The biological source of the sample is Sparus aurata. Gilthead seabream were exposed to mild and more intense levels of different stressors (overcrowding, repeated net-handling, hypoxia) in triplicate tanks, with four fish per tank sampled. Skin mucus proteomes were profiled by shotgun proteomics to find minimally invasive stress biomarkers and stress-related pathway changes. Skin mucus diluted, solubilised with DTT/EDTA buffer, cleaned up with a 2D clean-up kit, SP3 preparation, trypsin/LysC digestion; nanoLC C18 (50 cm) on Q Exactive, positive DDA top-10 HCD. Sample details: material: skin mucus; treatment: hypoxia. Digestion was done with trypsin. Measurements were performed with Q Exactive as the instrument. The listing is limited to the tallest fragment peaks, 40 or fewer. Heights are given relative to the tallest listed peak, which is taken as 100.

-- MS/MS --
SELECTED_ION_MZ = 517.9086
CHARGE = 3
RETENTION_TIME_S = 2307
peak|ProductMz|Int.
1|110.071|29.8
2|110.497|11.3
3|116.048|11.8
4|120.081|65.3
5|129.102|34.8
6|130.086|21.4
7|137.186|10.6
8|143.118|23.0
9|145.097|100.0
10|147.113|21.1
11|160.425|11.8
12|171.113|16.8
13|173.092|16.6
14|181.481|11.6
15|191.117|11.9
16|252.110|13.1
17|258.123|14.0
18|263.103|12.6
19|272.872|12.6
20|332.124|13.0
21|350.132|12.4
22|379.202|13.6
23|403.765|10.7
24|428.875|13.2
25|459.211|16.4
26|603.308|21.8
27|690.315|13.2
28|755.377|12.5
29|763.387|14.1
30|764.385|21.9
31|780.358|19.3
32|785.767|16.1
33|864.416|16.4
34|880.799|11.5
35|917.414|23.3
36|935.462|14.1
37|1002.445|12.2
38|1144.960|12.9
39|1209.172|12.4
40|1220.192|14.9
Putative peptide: TAFDSIHNSEAMTK 0.90
Theoretical neutral mass: 1550.7035 Da
Precursor error: +0.3 ppm
Observed mass: 1550.704 Da
Fragment matches:
- 110.071: imm(H)
- 120.081: imm(F)
- 129.102: y1-H2O
- 130.086: y1-NH3
- 145.097: a2
- 147.113: y1
- 173.092: b2
- 252.110: HN internal
- 263.103: FD internal
- 332.124: FDS-H2O internal
- 350.132: FDS internal
- 379.202: y3
- 459.211: y8(2+)
- 690.315: y12(2+)
- 780.358: y7
- 917.414: y8